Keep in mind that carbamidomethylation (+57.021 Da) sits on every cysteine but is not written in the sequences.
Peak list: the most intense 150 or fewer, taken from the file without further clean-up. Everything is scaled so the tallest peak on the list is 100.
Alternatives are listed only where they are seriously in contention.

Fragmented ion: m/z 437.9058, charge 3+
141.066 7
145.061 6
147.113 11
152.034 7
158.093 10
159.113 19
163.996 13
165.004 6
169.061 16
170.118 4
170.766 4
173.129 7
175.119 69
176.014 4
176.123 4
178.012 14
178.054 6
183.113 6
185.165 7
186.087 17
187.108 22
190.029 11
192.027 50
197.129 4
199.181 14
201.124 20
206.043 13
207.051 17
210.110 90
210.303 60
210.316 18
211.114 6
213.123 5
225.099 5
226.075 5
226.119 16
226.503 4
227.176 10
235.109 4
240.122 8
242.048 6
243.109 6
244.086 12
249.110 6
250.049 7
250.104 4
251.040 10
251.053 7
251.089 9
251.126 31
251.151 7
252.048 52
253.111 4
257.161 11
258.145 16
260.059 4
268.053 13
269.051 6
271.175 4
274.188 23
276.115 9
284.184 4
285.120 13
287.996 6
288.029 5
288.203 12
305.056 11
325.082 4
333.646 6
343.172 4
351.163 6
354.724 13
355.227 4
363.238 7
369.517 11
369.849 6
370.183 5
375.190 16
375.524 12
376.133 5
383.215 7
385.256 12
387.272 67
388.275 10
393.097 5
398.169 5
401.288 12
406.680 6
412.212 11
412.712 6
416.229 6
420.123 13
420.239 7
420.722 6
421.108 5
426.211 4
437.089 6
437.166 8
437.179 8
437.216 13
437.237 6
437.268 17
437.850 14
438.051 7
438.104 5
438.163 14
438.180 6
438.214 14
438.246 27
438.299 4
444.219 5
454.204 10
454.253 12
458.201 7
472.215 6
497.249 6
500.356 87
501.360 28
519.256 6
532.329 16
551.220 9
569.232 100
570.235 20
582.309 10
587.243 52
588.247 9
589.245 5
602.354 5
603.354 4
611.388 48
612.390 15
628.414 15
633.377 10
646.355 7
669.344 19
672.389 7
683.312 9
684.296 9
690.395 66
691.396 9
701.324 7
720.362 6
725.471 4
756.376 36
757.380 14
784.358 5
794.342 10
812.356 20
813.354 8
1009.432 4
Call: EGREDPQLLVR, confident, 99%
Modified residues: none | Chemical formula: C55H94N18O19 | Calculated mass: 1310.6943 Da | Bonds covered: 8 of 10 | Organism: Mus musculus | Measured neutral mass: 1310.696 Da | Termini: one end was not made by the enzyme | Order not fixed by the main ion series: E1-R3
Assignments: 158.093 -> y1-NH3, 169.061 -> b2-H2O, 175.119 -> y1, 176.123 -> y1 isotope, 257.161 -> y2-NH3, 274.188 -> y2, 285.120 -> b5-H2O++, 333.646 -> b6-H2O++, 343.172 -> b3, 354.724 -> y6-NH3++, 355.227 -> y6-NH3++ isotope, 363.238 -> y6++, 387.272 -> y3, 388.275 -> y3 isotope, 398.169 -> b7-NH3++, 406.680 -> b7++, 444.219 -> a4, 454.204 -> b4-H2O, 458.201 -> int. GRED, 472.215 -> b4, 500.356 -> y4, 501.360 -> y4 isotope, 569.232 -> b5-H2O, 570.235 -> b5-H2O isotope, 587.243 -> b5, 588.247 -> b5 isotope, 589.245 -> b5 2nd isotope, 611.388 -> y5-NH3, 612.390 -> y5-NH3 isotope, 628.414 -> y5, 684.296 -> b6, 725.471 -> y6, 784.358 -> a7, 794.342 -> b7-H2O, 812.356 -> b7, 813.354 -> b7 isotope

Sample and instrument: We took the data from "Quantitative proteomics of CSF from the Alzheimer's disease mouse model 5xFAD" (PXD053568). This sample is of Mus musculus origin. Sample conditions: material: cerebrospinal fluid. enzyme=trypsin. The mass spectrometer used was Q Exactive HF, with HCD as the fragmentation method.